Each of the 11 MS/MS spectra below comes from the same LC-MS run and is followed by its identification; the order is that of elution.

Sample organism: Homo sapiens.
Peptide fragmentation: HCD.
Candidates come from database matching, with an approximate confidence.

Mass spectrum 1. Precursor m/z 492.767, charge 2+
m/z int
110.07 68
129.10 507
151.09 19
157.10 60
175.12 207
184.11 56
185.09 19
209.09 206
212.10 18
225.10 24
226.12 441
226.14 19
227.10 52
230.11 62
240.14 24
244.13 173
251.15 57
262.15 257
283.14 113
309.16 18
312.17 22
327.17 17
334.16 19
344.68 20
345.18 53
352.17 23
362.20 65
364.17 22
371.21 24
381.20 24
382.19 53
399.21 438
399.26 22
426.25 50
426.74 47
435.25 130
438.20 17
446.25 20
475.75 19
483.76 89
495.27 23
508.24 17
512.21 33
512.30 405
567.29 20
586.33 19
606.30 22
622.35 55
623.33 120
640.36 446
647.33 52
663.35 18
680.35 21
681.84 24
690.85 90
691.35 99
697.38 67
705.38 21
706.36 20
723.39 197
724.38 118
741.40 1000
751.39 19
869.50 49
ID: DKTQLHSR (prob. 0.99)
Modified residues: none
Monoisotopic mass: 983.5148 Da
Order not fixed by the main ion series: none
Fragment annotation: 175.12 y1, 262.15 y2, 399.21 y3, 512.30 y4, 640.36 y5, 741.40 y6, 371.21 y6 2+, 869.50 y7, 435.25 y7 2+, 244.13 b2, 345.18 b3, 586.33 b5, 362.20 b6 2+, 381.20 y3-H2O, 382.19 y3-NH3, 495.27 y4-NH3, 622.35 y5-H2O, 623.33 y5-NH3, 312.17 y5-NH3 2+, 426.25 y7-H2O 2+, 426.74 y7-NH3 2+, 226.12 b2-H2O, 227.10 b2-NH3, 327.17 b3-H2O, 706.36 b6-NH3, 483.76 p-H2O 2+, 212.10 TQ-H2O internal, 225.10 HS internal, 230.11 TQ internal, 251.15 LH internal, 110.07 imm(H)

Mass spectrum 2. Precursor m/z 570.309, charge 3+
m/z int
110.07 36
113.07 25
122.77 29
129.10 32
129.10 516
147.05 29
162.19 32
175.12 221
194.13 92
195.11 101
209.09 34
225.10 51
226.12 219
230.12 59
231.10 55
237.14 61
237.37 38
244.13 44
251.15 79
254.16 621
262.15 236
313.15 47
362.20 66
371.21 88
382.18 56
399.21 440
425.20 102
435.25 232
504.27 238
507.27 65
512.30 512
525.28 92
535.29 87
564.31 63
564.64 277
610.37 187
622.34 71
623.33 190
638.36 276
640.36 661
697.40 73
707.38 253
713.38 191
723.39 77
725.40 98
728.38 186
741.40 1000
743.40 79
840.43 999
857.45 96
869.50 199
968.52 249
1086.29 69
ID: PRPSSLSDKTQLHSR (prob. 0.99)
Modified residues: none
Monoisotopic mass: 1707.9016 Da
Order not fixed by the main ion series: P1-R2, P3-S5
Fragment annotation: 175.12 y1, 262.15 y2, 399.21 y3, 512.30 y4, 640.36 y5, 741.40 y6, 371.21 y6 2+, 869.50 y7, 435.25 y7 2+, 728.38 y13 2+, 254.16 b2, 525.28 b5, 638.36 b6, 725.40 b7, 840.43 b8, 968.52 b9, 535.29 b10 2+, 382.18 y3-NH3, 622.34 y5-H2O, 623.33 y5-NH3, 723.39 y6-H2O, 362.20 y6-H2O 2+, 237.14 b2-NH3, 507.27 b5-H2O, 707.38 b7-H2O, 610.37 a6, 697.40 a7, 564.31 p-H2O 3+, 564.64 p-NH3 3+, 225.10 HS internal, 230.12 TQ internal, 244.13 DK internal, 251.15 LH internal, 110.07 imm(H)

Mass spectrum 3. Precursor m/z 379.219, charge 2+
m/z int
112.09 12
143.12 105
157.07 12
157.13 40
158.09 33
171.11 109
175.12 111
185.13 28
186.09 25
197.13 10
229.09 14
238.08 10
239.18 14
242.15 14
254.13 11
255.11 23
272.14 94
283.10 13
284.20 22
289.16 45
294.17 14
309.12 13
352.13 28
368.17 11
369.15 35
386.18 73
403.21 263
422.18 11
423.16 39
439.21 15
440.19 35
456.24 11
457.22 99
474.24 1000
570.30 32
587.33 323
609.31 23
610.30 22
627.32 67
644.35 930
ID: LGIANNR (prob. 0.99)
Modified residues: none
Monoisotopic mass: 756.4242 Da
Order not fixed by the main ion series: none
Fragment annotation: 175.12 y1, 289.16 y2, 403.21 y3, 474.24 y4, 587.33 y5, 294.17 y5 2+, 644.35 y6, 171.11 b2, 284.20 b3, 158.09 y1-NH3, 272.14 y2-NH3, 386.18 y3-NH3, 456.24 y4-H2O, 457.22 y4-NH3, 570.30 y5-NH3, 627.32 y6-NH3, 143.12 a2, 157.13 IA-CO internal, 185.13 IA internal, 186.09 AN internal, 229.09 NN internal, 242.15 GIA internal, 112.09 imm(R-NH3)

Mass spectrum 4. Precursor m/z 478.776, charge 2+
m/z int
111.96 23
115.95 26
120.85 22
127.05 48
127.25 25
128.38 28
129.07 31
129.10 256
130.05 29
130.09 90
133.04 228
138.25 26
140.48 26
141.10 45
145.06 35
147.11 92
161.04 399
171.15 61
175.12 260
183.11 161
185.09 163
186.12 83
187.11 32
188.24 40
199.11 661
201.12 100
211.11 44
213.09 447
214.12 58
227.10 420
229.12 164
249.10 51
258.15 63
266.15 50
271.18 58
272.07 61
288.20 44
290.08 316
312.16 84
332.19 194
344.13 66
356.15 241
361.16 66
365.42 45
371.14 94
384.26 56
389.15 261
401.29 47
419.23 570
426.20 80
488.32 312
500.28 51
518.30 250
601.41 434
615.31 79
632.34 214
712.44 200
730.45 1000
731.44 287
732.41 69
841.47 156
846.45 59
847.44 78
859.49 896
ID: PEELSLLR (prob. 0.99)
Modified residues: none
Monoisotopic mass: 955.5338 Da
Order not fixed by the main ion series: none
Fragment annotation: 175.12 y1, 288.20 y2, 401.29 y3, 488.32 y4, 601.41 y5, 730.45 y6, 859.49 y7, 227.10 b2, 356.15 b3, 271.18 y2-NH3, 384.26 y3-NH3, 712.44 y6-H2O, 199.11 a2, 183.11 LS-H2O internal, 201.12 LS internal

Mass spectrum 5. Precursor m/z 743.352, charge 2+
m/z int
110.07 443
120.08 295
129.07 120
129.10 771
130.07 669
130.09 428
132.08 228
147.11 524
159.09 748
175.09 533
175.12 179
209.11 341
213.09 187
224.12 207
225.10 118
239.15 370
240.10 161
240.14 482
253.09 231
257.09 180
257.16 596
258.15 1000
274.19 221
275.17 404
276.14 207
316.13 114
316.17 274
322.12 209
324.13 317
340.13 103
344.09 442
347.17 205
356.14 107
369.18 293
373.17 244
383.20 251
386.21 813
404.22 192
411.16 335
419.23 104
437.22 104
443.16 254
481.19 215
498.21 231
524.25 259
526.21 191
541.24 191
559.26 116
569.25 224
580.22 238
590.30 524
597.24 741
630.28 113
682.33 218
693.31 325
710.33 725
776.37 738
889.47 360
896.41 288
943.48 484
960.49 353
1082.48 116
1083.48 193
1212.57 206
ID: WSDHAIWWEQK (prob. 0.99)
Modified residues: none
Monoisotopic mass: 1484.6837 Da
Order not fixed by the main ion series: W1-S2, D3-H4
Fragment annotation: 147.11 y1, 275.17 y2, 404.22 y3, 590.30 y4, 776.37 y5, 889.47 y6, 960.49 y7, 1212.57 y9, 526.21 b4, 597.24 b5, 710.33 b6, 896.41 b7, 1082.48 b8, 129.10 y1-H2O, 130.09 y1-NH3, 257.16 y2-H2O, 258.15 y2-NH3, 386.21 y3-H2O, 943.48 y7-NH3, 498.21 a4, 569.25 a5, 209.11 HA internal, 225.10 DH-CO internal, 253.09 DH internal, 316.13 WE internal, 322.12 SDH-H2O internal, 324.13 DHA internal, 340.13 SDH internal, 373.17 WW internal, 411.16 SDHA internal, 437.22 DHAI internal, 110.07 imm(H), 159.09 imm(W)

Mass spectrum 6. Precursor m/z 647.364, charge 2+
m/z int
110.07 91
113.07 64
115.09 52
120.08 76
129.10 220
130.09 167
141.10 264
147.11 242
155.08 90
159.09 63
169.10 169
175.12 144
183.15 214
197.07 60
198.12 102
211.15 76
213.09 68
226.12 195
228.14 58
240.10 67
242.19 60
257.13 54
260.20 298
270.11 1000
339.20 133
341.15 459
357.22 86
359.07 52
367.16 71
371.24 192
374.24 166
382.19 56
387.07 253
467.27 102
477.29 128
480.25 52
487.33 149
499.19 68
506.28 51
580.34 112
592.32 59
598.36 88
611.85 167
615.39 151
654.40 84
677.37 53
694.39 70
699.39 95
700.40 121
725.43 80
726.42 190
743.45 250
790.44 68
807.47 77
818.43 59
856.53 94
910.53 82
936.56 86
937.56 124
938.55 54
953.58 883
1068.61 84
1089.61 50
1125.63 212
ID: APGDPIQQLNLK (prob. 0.99)
Modified residues: none
Monoisotopic mass: 1292.7089 Da
Order not fixed by the main ion series: none
Fragment annotation: 147.11 y1, 260.20 y2, 374.24 y3, 487.33 y4, 615.39 y5, 743.45 y6, 856.53 y7, 953.58 y8, 477.29 y8 2+, 1068.61 y9, 1125.63 y10, 611.85 y11 2+, 169.10 b2, 226.12 b3, 341.15 b4, 129.10 y1-H2O, 130.09 y1-NH3, 242.19 y2-H2O, 357.22 y3-NH3, 598.36 y5-NH3, 726.42 y6-NH3, 936.56 y8-NH3, 141.10 a2, 198.12 a3, 155.08 PG internal, 183.15 PI-CO internal, 211.15 PI internal, 213.09 DP internal, 228.14 LN internal, 257.13 QQ internal, 270.11 PGD internal, 339.20 PIQ internal, 367.16 PGDP internal, 480.25 PGDPI internal, 580.34 PIQQL internal, 694.39 PIQQLN internal

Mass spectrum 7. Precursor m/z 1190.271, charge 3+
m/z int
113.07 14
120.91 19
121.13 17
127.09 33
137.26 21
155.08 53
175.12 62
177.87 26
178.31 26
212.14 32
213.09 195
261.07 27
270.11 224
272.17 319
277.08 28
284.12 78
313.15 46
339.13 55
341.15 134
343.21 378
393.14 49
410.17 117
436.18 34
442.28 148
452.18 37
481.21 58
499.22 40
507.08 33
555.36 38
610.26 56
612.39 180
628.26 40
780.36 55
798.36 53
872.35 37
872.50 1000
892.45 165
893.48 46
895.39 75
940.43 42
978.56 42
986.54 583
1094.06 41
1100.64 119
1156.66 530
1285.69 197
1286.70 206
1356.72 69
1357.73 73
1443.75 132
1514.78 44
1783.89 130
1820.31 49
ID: [Acetyl]-FLSLQRTGSGGPGNHPHGPDASAEGLNPYGLVAPR (prob. 0.90)
Modified residues: acetylation on the N-terminus
Monoisotopic mass: 3567.7607 Da
Order not fixed by the main ion series: F1-H17, G18-D20, G25-L26, P28-Y29
Fragment annotation: 175.12 y1, 272.17 y2, 343.21 y3, 442.28 y4, 555.36 y5, 612.39 y6, 872.50 y8, 986.54 y9, 1156.66 y11, 1285.69 y12, 1356.72 y13, 1443.75 y14, 1514.78 y15, 1783.89 y18, 892.45 y18 2+, 127.09 GP-CO internal, 155.08 GP internal, 213.09 PD internal, 270.11 GPD internal, 284.12 PDA internal, 341.15 GPDA internal, 1286.70 y12 isotope, 1357.73 y13 isotope

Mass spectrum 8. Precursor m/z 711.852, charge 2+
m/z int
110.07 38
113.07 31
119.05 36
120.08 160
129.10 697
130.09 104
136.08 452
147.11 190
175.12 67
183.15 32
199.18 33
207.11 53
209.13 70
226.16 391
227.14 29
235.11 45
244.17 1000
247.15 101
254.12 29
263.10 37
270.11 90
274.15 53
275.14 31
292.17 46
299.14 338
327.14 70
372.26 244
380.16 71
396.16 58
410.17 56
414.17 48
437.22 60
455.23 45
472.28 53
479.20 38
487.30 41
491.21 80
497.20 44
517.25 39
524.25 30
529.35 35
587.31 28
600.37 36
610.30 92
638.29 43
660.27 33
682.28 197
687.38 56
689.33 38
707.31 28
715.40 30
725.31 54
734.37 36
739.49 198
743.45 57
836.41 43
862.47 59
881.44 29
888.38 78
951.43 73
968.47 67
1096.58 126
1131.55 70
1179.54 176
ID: KYYSFFDLDPK (prob. 0.99)
Modified residues: none
Monoisotopic mass: 1421.6867 Da
Order not fixed by the main ion series: K1-Y2, L8-D9
Fragment annotation: 147.11 y1, 244.17 y2, 472.28 y4, 587.31 y5, 734.37 y6, 881.44 y7, 968.47 y8, 1131.55 y9, 292.17 b2, 455.23 b3, 689.33 b5, 836.41 b6, 951.43 b7, 1179.54 b9, 129.10 y1-H2O, 130.09 y1-NH3, 226.16 y2-H2O, 227.14 y2-NH3, 274.15 b2-H2O, 275.14 b2-NH3, 437.22 b3-H2O, 524.25 b4-H2O, 207.11 SF-CO internal, 235.11 SF internal, 263.10 FD internal, 299.14 YY-CO internal, 327.14 YY internal, 396.16 YYS-H2O internal, 410.17 FFD internal, 414.17 YYS internal, 491.21 FDLD internal, 497.20 SFFD internal, 120.08 imm(F), 136.08 imm(Y)

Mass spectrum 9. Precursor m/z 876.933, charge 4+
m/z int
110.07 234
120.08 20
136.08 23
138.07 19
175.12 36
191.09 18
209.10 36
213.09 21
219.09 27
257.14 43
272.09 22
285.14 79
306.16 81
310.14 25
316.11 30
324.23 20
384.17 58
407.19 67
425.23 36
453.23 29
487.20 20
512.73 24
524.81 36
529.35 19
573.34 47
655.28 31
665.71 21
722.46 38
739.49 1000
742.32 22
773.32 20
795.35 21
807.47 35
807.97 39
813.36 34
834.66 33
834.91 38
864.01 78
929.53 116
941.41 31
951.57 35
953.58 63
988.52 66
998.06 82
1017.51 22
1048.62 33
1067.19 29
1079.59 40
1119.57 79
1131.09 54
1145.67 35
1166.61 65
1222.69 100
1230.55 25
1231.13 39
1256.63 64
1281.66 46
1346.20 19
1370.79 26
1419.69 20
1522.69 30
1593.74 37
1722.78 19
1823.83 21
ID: [Acetyl]-AHFSDSAQTEAC[Carbamidomethyl]YHMLSRPQPPPDPLLLQR (prob. 0.90)
Modified residues: acetylation on the N-terminus and carbamidomethylation on C12
Monoisotopic mass: 3503.6714 Da
Order not fixed by the main ion series: A1-C12, S17-R18, P19-Q20, P23-D24, P25-L26, L27-Q29
Fragment annotation: 175.12 y1, 529.35 y4, 739.49 y6, 951.57 y8, 1048.62 y9, 524.81 y9 2+, 1145.67 y10, 573.34 y10 2+, 1370.79 y12, 807.47 y14 2+, 864.01 y15 2+, 929.53 y16 2+, 998.06 y17 2+, 665.71 y17 3+, 1079.59 y18 2+, 722.46 y6-NH3, 213.09 PD internal, 257.14 HF-CO internal, 285.14 HF internal, 310.14 PPD internal, 324.23 PLL internal, 407.19 PPPD internal, 487.20 HFSD internal, 110.07 imm(H), 120.08 imm(F), 136.08 imm(Y), 807.97 y14 2+ isotope

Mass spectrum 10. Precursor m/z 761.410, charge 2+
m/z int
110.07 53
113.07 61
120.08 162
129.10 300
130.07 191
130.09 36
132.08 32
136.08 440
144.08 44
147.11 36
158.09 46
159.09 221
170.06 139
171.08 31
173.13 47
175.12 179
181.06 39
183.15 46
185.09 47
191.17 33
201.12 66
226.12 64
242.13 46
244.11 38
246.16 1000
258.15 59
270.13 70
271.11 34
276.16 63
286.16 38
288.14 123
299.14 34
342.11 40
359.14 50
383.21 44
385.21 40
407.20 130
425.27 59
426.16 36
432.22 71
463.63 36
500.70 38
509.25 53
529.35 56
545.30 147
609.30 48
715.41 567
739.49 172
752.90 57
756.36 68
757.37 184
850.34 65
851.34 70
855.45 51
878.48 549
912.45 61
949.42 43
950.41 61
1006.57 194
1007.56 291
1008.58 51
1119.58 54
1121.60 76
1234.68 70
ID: WTLDKYGILADAR (prob. 0.99)
Modified residues: none
Monoisotopic mass: 1520.7987 Da
Order not fixed by the main ion series: W1-T2, G7-I8, A10-D11
Fragment annotation: 175.12 y1, 246.16 y2, 432.22 y4, 545.30 y5, 715.41 y7, 878.48 y8, 1006.57 y9, 1121.60 y10, 1234.68 y11, 288.14 b2, 158.09 y1-NH3, 270.13 b2-H2O, 383.21 b3-H2O, 752.90 p-NH3 2+, 407.20 DKY internal, 136.08 imm(Y), 159.09 imm(W)

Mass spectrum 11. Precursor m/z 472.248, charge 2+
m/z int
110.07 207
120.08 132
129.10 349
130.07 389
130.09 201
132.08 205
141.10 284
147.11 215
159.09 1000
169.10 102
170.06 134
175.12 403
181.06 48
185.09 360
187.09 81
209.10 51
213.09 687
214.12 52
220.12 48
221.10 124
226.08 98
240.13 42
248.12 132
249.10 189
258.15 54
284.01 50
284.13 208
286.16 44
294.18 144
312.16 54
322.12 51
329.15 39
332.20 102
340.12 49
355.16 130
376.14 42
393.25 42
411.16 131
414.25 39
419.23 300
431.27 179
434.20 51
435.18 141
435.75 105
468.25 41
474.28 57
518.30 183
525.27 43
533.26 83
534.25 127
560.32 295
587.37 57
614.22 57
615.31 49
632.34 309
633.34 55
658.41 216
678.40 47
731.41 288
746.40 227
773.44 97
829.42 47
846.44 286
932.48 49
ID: PDVNVSGQK (prob. 0.99)
Modified residues: none
Monoisotopic mass: 942.4771 Da
Order not fixed by the main ion series: G7-Q8
Fragment annotation: 147.11 y1, 332.20 y3, 419.23 y4, 518.30 y5, 632.34 y6, 731.41 y7, 846.44 y8, 213.09 b2, 312.16 b3, 525.27 b5, 129.10 y1-H2O, 130.09 y1-NH3, 258.15 y2-NH3, 615.31 y6-NH3, 185.09 a2, 329.15 DVN internal